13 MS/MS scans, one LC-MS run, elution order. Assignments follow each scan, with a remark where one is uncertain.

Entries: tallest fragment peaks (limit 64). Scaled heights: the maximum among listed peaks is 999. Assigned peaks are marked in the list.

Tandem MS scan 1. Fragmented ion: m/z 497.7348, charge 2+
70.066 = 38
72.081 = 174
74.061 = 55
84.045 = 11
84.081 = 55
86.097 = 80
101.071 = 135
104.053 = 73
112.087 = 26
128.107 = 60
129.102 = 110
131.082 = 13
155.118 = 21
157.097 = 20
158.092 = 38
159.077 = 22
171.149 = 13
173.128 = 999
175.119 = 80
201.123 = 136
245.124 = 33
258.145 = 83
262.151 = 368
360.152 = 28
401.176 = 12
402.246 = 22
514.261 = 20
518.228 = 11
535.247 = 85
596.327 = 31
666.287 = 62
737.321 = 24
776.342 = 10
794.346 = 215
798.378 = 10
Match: no confident match

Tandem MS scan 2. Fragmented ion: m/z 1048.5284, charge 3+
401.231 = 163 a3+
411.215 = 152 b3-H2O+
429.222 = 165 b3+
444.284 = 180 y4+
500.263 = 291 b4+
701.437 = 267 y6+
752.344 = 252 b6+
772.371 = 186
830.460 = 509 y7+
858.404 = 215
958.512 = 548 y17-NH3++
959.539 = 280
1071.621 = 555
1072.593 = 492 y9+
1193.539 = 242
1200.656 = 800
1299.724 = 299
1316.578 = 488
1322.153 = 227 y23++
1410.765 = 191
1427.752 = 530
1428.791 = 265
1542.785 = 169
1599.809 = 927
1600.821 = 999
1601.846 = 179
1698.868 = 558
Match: KYHAHDEQNSFKVGDQVSIEETRPISK as its M+1 isotope [90%]
From protein: Small ribosomal subunit protein uS17 (rpsQ, A0A1I7NCU6)

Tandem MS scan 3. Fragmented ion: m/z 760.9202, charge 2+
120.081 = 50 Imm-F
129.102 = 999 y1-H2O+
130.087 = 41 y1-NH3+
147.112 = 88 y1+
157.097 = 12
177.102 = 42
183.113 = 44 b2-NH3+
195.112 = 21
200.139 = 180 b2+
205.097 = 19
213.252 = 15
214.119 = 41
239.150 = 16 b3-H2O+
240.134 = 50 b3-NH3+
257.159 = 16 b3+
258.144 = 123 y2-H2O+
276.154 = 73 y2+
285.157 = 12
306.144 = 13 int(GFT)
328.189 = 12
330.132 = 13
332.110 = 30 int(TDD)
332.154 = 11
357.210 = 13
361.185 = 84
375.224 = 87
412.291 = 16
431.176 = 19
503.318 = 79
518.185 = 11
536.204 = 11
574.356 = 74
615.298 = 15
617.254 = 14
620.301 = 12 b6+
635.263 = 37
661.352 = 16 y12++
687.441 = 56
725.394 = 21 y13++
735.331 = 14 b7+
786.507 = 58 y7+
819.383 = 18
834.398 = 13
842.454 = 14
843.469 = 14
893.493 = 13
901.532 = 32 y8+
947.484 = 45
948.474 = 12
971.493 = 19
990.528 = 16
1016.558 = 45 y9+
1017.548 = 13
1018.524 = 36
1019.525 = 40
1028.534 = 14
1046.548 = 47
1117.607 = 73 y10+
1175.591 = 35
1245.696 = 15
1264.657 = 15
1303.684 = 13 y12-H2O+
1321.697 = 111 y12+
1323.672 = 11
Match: AKGFTDDALAK(me)IEK [80%]

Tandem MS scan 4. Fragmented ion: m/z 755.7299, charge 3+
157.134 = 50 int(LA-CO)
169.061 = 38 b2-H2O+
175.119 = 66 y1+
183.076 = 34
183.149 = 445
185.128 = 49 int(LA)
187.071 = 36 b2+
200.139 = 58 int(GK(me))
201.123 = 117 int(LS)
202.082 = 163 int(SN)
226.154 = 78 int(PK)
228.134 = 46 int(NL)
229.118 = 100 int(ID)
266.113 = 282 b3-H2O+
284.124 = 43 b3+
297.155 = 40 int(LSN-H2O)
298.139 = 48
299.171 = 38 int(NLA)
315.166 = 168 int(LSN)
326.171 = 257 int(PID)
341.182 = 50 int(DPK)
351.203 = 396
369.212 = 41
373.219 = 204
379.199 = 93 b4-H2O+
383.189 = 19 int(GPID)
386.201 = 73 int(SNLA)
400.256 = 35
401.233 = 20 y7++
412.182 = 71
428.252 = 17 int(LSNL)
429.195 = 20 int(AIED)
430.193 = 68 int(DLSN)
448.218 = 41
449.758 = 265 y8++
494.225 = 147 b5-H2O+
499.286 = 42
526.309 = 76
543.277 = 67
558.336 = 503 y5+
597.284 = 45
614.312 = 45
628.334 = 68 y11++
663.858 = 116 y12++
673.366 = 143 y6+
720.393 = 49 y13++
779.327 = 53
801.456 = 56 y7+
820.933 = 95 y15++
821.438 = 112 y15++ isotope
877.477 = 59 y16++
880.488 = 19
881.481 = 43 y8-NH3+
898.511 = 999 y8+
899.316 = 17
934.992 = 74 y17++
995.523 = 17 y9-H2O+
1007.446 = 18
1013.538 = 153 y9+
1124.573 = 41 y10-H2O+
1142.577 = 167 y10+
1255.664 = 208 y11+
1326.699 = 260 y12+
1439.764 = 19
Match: EGPIDLSNLAIEDPKDGK(me)PSR [35%]; EGPIDLSNLAIEDPKDGKPSR(me) [20%]; EGPIDLSNLAIEDPKD(me)GKPSR [15%]

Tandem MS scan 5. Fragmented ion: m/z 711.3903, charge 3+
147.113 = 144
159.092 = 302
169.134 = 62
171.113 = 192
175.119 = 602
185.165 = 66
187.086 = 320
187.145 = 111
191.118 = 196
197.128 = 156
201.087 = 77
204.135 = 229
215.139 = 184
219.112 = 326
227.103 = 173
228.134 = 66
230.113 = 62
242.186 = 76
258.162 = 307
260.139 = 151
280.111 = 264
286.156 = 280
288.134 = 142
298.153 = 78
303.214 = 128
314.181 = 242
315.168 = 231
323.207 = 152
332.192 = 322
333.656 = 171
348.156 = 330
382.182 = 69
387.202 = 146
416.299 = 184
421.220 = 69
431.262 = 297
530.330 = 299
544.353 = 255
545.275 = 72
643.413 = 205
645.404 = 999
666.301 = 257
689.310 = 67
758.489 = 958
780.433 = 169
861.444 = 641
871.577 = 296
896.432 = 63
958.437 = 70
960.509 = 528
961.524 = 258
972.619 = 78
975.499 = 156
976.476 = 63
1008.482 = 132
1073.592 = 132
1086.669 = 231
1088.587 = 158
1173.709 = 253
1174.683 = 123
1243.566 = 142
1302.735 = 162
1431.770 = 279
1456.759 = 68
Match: unidentified

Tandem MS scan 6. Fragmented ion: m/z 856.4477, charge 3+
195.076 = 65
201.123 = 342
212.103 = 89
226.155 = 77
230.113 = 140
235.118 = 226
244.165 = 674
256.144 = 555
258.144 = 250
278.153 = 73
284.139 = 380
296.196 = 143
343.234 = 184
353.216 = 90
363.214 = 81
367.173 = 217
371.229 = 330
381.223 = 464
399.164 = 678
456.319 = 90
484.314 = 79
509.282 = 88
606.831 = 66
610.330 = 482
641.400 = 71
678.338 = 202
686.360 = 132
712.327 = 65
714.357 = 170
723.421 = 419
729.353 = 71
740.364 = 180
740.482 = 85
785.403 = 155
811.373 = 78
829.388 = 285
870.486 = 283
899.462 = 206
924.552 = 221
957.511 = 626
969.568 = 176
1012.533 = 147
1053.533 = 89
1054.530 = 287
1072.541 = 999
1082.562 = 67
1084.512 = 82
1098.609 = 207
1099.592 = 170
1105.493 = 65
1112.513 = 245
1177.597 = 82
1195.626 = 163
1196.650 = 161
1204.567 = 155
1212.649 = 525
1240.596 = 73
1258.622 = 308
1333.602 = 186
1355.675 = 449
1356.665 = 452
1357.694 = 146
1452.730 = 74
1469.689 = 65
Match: no confident match

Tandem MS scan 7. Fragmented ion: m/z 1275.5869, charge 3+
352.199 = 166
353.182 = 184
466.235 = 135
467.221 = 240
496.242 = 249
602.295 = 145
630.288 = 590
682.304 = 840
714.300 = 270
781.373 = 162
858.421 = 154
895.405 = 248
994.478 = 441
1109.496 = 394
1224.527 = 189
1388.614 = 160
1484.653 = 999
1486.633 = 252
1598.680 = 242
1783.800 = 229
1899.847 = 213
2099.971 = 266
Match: unassigned

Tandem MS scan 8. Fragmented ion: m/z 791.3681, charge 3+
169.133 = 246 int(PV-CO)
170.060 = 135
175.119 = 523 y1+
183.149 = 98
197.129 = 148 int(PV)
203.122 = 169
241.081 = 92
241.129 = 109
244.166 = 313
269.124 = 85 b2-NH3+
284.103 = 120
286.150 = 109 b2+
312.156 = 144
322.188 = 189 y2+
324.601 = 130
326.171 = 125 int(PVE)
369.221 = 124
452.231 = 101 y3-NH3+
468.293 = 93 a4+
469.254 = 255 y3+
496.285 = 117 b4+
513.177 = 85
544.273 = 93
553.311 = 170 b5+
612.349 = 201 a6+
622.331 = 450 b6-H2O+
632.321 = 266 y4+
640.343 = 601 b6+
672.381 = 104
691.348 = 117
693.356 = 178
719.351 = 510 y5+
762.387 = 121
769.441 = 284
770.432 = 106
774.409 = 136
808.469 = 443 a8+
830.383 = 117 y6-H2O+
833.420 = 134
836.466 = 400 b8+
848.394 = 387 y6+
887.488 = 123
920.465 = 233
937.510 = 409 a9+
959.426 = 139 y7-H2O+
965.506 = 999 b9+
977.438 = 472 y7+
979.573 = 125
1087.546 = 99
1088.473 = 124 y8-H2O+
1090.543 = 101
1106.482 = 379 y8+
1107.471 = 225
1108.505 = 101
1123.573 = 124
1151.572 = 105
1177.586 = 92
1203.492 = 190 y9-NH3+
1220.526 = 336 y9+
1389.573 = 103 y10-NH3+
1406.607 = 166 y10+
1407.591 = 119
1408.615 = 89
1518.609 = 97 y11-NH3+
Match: REPLGSPVEWNEEESYFFR as its M+1 isotope [85%]
From protein: Methionine--tRNA ligase (metG, A0A1I7NWB5)

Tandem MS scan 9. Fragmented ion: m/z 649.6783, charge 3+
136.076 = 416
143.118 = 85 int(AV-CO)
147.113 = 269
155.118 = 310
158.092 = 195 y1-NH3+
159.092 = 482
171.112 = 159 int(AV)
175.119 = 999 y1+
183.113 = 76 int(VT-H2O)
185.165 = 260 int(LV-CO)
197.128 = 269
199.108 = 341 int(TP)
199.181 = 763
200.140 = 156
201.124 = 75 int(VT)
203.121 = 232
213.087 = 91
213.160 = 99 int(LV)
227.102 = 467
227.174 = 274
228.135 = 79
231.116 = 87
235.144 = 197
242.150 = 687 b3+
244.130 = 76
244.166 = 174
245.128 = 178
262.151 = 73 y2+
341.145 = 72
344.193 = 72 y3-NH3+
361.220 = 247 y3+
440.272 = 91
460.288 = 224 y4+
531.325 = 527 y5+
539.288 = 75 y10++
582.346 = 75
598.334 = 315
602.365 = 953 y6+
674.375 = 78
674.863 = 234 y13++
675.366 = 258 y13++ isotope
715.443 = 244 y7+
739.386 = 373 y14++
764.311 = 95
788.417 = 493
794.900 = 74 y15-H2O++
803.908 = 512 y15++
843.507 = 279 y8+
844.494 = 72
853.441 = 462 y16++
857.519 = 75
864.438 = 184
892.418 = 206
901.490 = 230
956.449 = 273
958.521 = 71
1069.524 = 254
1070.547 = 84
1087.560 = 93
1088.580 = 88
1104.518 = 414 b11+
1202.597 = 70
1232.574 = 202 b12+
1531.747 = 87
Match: GALVEEAVTPDQIAAVVSR + a sodium ion in place of a proton (+21.982 Da) (site open) [90%]
From protein: Chaperone protein ClpB (clpB, A0A1I7NUB9)

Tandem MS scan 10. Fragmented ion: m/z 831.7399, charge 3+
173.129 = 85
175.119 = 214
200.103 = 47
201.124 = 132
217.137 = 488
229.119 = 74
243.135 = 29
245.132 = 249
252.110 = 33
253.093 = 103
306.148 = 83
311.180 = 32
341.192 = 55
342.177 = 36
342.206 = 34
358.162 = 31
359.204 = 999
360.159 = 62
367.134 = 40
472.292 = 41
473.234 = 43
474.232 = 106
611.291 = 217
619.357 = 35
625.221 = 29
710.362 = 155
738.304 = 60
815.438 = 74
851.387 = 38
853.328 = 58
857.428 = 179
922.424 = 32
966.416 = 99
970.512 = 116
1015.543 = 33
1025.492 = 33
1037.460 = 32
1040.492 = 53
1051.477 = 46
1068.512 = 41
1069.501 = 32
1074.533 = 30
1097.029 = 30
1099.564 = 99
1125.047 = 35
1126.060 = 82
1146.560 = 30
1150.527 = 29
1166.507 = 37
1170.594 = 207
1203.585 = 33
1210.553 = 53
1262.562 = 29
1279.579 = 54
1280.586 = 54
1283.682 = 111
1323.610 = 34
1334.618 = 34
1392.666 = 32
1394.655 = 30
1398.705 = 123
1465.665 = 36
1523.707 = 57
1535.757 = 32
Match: unknown

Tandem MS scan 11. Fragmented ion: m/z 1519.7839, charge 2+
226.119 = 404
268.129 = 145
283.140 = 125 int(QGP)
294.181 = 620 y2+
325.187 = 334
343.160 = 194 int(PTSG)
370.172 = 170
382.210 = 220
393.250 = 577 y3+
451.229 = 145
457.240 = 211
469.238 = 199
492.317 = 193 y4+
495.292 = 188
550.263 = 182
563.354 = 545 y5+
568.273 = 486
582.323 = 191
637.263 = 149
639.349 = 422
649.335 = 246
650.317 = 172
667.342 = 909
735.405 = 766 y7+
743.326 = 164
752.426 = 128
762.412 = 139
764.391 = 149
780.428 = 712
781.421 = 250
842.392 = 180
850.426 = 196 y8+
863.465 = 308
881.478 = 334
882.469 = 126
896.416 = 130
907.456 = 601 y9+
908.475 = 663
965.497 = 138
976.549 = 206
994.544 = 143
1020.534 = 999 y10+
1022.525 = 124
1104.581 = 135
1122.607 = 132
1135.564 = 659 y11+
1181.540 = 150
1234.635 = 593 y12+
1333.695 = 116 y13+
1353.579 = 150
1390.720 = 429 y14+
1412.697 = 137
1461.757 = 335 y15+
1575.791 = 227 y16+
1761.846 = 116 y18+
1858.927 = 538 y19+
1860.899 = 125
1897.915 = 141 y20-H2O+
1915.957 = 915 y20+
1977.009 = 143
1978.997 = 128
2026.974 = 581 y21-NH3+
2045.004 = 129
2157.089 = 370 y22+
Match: TLPTSGPKVIQGPGENAGVVDLGDGDAVVFK as its M+1 isotope [65%]; TLPTSGPKVIQ(deam)GPGENAGVVDLGDGDAVVFK [25%]
From protein: Phosphoribosylformylglycinamidine synthase subunit PurL (purL, A0A1I7N3H2)

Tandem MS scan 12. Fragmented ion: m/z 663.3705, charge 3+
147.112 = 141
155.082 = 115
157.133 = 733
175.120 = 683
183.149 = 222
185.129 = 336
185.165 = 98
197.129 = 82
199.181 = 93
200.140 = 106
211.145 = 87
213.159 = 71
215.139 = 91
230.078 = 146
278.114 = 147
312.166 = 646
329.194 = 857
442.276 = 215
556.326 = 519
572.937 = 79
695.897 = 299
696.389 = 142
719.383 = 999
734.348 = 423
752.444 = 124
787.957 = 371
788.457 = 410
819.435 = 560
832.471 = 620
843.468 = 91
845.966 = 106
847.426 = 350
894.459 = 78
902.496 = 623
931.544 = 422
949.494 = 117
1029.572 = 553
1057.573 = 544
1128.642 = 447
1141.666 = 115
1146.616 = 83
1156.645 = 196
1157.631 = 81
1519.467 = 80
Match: no peptide assigned

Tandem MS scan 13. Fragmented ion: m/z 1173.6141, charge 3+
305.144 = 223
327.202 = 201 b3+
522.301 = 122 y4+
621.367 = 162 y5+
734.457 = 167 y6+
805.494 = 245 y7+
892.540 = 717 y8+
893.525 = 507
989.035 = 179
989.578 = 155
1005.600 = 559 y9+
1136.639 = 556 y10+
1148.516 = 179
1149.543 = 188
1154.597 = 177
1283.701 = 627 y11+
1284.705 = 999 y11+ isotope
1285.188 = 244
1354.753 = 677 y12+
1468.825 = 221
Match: VQVMTADGVVAHVAGASEAQELAFMLSALVAYLR as its M+1 isotope [90%]
From protein: Heterodimeric methylmalonyl-CoA mutase small subunit (SAMN04488557_0729, A0A1I7MXZ7)

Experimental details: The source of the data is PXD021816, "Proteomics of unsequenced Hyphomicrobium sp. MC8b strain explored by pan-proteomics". Sample origin: Hyphomicrobium sp. MC8b. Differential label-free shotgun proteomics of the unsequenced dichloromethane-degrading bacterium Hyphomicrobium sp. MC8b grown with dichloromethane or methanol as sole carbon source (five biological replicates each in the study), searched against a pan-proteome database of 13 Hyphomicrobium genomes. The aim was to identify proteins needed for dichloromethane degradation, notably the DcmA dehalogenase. Recorded for this sample: strain: MC8b; material: cells; medium: mineral minimal medium; time: exponential phase; genome: PRJEB40967. enzyme=trypsin. The measurements were made on Q Exactive HF.